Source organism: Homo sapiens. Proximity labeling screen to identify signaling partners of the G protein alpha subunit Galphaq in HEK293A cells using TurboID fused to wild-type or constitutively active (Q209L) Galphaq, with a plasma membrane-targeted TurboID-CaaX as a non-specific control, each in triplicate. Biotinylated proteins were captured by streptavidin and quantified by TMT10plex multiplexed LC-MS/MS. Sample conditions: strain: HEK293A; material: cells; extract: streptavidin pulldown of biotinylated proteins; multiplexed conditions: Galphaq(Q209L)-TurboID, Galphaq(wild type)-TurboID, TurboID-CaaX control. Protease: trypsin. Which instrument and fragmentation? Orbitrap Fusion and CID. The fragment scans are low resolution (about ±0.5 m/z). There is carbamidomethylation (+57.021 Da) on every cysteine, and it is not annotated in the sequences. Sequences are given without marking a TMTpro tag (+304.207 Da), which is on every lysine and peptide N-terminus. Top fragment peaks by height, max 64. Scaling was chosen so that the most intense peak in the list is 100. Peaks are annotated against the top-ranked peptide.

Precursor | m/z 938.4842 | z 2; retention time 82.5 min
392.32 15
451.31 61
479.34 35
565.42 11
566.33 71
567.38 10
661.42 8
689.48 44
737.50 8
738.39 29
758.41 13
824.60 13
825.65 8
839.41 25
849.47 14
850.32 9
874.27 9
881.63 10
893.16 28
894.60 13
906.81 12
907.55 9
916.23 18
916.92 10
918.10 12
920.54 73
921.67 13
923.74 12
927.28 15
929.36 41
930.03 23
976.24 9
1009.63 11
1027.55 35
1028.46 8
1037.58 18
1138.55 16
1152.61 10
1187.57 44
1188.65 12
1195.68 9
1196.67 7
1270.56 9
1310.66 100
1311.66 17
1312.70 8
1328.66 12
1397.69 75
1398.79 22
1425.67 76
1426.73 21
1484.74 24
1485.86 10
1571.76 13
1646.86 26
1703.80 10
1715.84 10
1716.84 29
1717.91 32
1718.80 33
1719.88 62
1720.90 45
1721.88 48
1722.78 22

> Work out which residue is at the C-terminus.
Lysine (K)

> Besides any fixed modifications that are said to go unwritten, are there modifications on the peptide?
No.

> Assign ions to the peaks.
[(566.33, "y2"), (738.39, "y4"), (839.41, "y5"), (1027.55, "y7"), (1187.57, "y8"), (1397.69, "y10"), (1484.74, "y11"), (392.32, "b1"), (479.34, "b2"), (689.48, "b4"), (849.47, "b5"), (1037.58, "b7"), (1138.55, "b8"), (1195.68, "b9"), (1310.66, "b10"), (1425.67, "b11"), (661.42, "a4"), (451.31, "y1 or a2"), (1009.63, "y7-18 or a7"), (929.36, "precursor-18^2+"), (567.38, "y2 13C"), (850.32, "b5 13C"), (1028.46, "y7 13C"), (1188.65, "y8 13C"), (1196.67, "b9 13C"), (1311.66, "b10 13C"), (1398.79, "y10 13C"), (1426.73, "b11 13C"), (1485.86, "y11 13C")]

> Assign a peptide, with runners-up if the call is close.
{"SSPICSTTGDDK": "99%"}